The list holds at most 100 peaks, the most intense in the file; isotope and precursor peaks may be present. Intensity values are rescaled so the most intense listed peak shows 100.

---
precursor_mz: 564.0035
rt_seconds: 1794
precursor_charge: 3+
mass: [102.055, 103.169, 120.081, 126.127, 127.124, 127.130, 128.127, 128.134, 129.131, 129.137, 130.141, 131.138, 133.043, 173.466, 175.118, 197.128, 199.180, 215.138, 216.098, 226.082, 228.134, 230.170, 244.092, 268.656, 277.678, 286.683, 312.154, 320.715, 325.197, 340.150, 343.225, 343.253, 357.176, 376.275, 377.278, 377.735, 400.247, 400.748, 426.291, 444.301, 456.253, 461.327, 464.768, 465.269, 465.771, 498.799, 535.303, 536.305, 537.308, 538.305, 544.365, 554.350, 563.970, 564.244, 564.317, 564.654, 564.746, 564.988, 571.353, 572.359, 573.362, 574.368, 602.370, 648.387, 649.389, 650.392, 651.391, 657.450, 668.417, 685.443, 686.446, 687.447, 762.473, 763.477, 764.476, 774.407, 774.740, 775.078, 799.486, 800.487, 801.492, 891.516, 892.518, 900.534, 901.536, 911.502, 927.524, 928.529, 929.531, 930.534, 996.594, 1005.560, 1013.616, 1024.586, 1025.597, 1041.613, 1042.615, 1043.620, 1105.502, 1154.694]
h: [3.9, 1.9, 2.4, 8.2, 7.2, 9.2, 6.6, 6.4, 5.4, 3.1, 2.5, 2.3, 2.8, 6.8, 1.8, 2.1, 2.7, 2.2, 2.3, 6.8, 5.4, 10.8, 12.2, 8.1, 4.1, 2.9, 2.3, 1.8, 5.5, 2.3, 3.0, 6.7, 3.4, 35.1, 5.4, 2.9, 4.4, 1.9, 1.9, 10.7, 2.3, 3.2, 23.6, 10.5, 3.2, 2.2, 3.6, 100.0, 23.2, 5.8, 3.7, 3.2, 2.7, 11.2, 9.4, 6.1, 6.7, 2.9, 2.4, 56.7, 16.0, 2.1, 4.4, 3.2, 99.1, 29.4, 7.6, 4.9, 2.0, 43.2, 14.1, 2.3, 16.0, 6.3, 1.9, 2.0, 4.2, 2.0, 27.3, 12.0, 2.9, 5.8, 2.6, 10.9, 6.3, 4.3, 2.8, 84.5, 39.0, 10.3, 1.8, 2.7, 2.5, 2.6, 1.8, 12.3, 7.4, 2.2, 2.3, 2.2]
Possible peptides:
1. (tmt)-ITQLNEILC(cam)K(tmt) (confident, 99%)
Chemical formula: C69[13C]8H134N16[15N]2O21S
Share of listed intensity explained: 84%
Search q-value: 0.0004
Organism: Chaetomium thermophilum
Precursor neutral mass: 1688.989 Da
Fragment annotation: 102.055: imm E, 126.127: tag reporter, 127.124: tag reporter, 127.130: tag reporter, 128.127: tag reporter, 128.134: tag reporter, 129.131: tag reporter, 129.137: tag reporter, 130.141: tag reporter, 131.138: tag reporter, 133.043: imm C(cam), 216.098: internal NE-CO, 226.082: internal NE-H2O, 228.134: internal LN, 230.170: cleaved tag, 244.092: internal NE, 268.656: y_2^2+, 325.197: y_3^2+, 343.253: b_1, 357.176: internal LNE, 376.275: y_1, 377.278: y_1 isotope, 426.291: b_2-H2O, 444.301: b_2, 536.305: y_2, 537.308: y_2 isotope, 544.365: a_3, 554.350: b_3-H2O, 572.359: b_3, 573.362: b_3 isotope, 574.368: b_3 2nd isotope, 649.389: y_3, 650.392: y_3 isotope, 651.391: y_3 2nd isotope, 657.450: a_4, 668.417: b_4-NH3, 685.443: b_4, 686.446: b_4 isotope, 687.447: b_4 2nd isotope, 762.473: y_4, 763.477: y_4 isotope, 764.476: y_4 2nd isotope, 799.486: b_5, 800.487: b_5 isotope, 801.492: b_5 2nd isotope, 891.516: y_5, 892.518: y_5 isotope, 900.534: a_6, 901.536: a_6 isotope, 911.502: b_6-NH3, 928.529: b_6, 929.531: b_6 isotope, 930.534: b_6 2nd isotope, 1005.560: y_6, 1013.616: a_7, 1024.586: b_7-NH3, 1025.597: b_7-NH3 isotope, 1041.613: b_7, 1042.615: b_7 isotope, 1043.620: b_7 2nd isotope, 1154.694: b_8

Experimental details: Source organism: Thermochaetoides thermophila. Conditions of this sample: strain: CGMCC 3.17990; material: mycelium; medium: CCM medium; time: 3 days growth; temperature: 30, 50 and 55 °C mixed in one TMT set; fraction: 2. Proteins were subjected to digestion with trypsin. These are HCD spectra acquired on Q Exactive Plus.